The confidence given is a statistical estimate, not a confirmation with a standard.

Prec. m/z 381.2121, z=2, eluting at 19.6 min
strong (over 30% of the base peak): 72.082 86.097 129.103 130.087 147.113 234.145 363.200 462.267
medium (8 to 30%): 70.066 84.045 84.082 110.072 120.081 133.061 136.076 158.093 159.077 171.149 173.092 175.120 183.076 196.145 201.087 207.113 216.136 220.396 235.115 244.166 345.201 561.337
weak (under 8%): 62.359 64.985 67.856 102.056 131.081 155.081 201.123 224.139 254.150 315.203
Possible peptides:
  EAVVSTR [good]
PTMs: none; Monoisotopic mass: 760.4079 Da; Precursor mass error: +2.3 ppm; Bond coverage: 4 of 6; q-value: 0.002; Source protein: U6 snRNA-associated Sm-like protein LSm2 (Dmel\CG10418, Q9VTW6); Position in protein: 89-95; Order taken from the database: E1-A2, S5-T6
Fragment ions:
imm V: 72.08
y3: 363.20
y4: 462.27
y1: 175.12
a2: 173.09
b2-H2O: 183.08
y1-NH3: 158.09
b2: 201.09
imm E-H2O: 84.05
y5: 561.34
a1: 102.06

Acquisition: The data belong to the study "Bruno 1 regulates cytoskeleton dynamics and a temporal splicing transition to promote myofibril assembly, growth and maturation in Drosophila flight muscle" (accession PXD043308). The material is from Drosophila melanogaster. The sample: material: flight muscle. The digest was prepared with trypsin. The fragmentation method was HCD, and the measurements were made on Q Exactive HF.